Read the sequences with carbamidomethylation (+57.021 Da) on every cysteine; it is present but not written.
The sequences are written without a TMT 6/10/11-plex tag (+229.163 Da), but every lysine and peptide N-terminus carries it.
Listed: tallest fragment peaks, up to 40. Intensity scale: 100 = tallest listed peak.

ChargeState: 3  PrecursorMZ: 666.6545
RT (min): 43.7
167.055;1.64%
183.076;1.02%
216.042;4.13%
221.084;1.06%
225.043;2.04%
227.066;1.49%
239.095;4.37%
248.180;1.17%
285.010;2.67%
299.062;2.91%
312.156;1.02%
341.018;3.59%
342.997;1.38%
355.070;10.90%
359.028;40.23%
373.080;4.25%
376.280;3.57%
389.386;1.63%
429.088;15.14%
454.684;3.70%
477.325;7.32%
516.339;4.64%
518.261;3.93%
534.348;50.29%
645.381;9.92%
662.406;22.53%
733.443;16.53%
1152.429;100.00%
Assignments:
ion	m/z
y1 +K	376.280
y2 +T	477.325
y3 +G	534.348
y4 +Q	662.406
y5 +A	733.443
b2 +QC	518.261
b6	1152.429
y3-H2O	516.339
y4-NH3	645.381
int Y(+79.97)E-H2O	355.070
int Y(+79.97)E	373.080
imm Y(ph)	216.042
Proposed peptide: QCFY(+79.97)EDIAQGTK
Match probability: 99%
Chemical formula: C79[13C]8H135N18[15N]2O29PS | Calculated monoisotopic mass: 1996.9371 Da | Precursor error: +2.3 ppm | Backbone bonds with an ion: 7 of 11 | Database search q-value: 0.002 | Observed mass: 1996.942 Da

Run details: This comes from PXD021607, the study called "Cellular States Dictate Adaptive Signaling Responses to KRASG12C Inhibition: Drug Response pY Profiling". Species sampled: Homo sapiens. The study asks how KRAS G12C mutant lung cancer cell lines adapt their signaling after short-term treatment with the covalent KRAS G12C inhibitor ARS-1620. Phosphotyrosine peptides from untreated and treated cell lines were enriched, TMT-multiplexed and profiled to compare signaling between epithelial and mesenchymal subtypes. Recorded for this sample: material: KRAS G12C lung cancer cell lines; genotype: KRAS G12C; extract: phosphotyrosine peptide enrichment (anti-pY-1000 and IMAC). Peptides were generated by digestion with trypsin. The peptides were measured on Q Exactive.